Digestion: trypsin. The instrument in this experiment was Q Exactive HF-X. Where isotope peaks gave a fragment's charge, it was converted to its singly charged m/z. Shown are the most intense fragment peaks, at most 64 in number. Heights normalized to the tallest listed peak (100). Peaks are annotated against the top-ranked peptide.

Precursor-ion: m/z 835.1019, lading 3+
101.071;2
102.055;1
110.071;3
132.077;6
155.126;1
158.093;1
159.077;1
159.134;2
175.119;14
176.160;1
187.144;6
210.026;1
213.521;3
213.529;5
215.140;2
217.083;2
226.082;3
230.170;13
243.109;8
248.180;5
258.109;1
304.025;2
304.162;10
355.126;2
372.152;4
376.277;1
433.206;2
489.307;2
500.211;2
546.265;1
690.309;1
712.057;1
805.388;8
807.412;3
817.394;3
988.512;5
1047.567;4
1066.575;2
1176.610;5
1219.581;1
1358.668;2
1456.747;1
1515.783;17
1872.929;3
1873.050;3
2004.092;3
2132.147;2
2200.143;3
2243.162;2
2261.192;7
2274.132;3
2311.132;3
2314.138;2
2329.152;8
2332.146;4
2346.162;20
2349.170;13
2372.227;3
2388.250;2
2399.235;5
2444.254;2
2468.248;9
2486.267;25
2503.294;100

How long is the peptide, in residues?
The peptide is 16 residues long.

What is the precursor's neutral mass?
Take the m/z, subtract 1.00728, multiply what remains by 3, and you get 2502.284 Da.

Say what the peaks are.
[(175.12, "y1"), (304.16, "y2"), (433.21, "y3"), (690.31, "y5"), (1047.57, "y6"), (1176.61, "y7"), (1515.78, "y10"), (1873.05, "y11"), (2004.09, "y12"), (2132.15, "y13"), (1066.58, "y13^2"), (2261.19, "y14"), (243.11, "b2"), (372.15, "b3"), (500.21, "b4"), (988.51, "b6"), (1456.75, "b10"), (2200.14, "b14"), (158.09, "y1-NH3"), (2243.16, "y14-H2O"), (2372.23, "y15-NH3"), (226.08, "b2-NH3"), (355.13, "b3-NH3"), (2503.29, "precursor"), (101.07, "immonium Q"), (102.06, "immonium E"), (230.17, "cleaved tag")]

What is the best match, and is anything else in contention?
1) NQEQMK(tmt)PLEEK(tmt)QEEER - 0.99

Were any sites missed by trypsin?
Number missed: 1, directly after K11.

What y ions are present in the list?
y1, y2, y3, y5, y6, y7, y10, y11, y12, y13 and y14.